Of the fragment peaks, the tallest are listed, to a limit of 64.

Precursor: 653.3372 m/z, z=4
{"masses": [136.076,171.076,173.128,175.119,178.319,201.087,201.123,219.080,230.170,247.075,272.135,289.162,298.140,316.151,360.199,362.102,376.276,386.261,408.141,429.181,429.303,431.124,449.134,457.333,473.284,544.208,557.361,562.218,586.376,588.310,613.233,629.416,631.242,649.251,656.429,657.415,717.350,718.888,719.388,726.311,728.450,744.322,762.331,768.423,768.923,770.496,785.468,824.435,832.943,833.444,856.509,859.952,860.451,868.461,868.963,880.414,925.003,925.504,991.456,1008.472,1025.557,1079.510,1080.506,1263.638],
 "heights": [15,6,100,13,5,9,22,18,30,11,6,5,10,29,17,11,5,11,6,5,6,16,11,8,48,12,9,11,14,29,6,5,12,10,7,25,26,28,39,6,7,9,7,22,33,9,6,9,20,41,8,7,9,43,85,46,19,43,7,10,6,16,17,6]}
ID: SLDMDSIIAEVK[+229.1629]AQYEDIANR
Match probability: 0.99
Cleavages seen: 18 of 20 | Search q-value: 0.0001 | Organism: Homo sapiens | Order not fixed by the main ion series: S1-L2, M4-D5
Fragment annotation: {"a_2": 173.128, "y_13^2+i": 868.963, "y_4": 473.284, "y_7": 880.414, "y_13^2": 868.461, "y_10^2+i": 719.388, "y_11^2+i": 768.923, "whole tag": 230.170, "b_3": 316.151, "y_5": 588.310, "y_10^2": 718.888, "y_6": 717.350, "AEVK[+229.1629] internal": 657.415, "b_2": 201.123, "y_11^2": 768.423, "y_12^2": 832.943, "y_14^2": 925.003, "DM-28 internal": 219.080, "y_3": 360.199, "y_9+i": 1080.506, "y_9": 1079.510, "Imm-Y": 136.076, "EVK[+229.1629] internal": 586.376, "y_1": 175.119, "b_5-18": 544.208, "b_6-18": 631.242, "DMD internal": 362.102, "DM internal": 247.075, "DMDS internal": 449.134, "b_5": 562.218, "b_6": 649.251, "y_8": 1008.472, "b_3-18": 298.140, "y_12-17^2": 824.435, "b_7-18": 744.322, "K[+229.1629]AQ internal": 557.361, "y_13-17^2+i": 860.451, "AE internal": 201.087, "VK[+229.1629] internal": 457.333, "y_13-17^2": 859.952, "b_7": 762.331, "y_8-17": 991.456, "VK[+229.1629]AQ internal": 656.429, "K[+229.1629]A internal": 429.303, "YED internal": 408.141, "y_2-17": 272.135, "y_2": 289.162, "b_4-18": 429.181}

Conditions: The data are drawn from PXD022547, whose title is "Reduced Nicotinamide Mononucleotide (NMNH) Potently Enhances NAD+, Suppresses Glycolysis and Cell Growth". The sample originates from Homo sapiens. Experimental condition: material: cultured cells. Peptides were generated by digestion with trypsin. MS/MS on Orbitrap Fusion Lumos, fragmentation by HCD.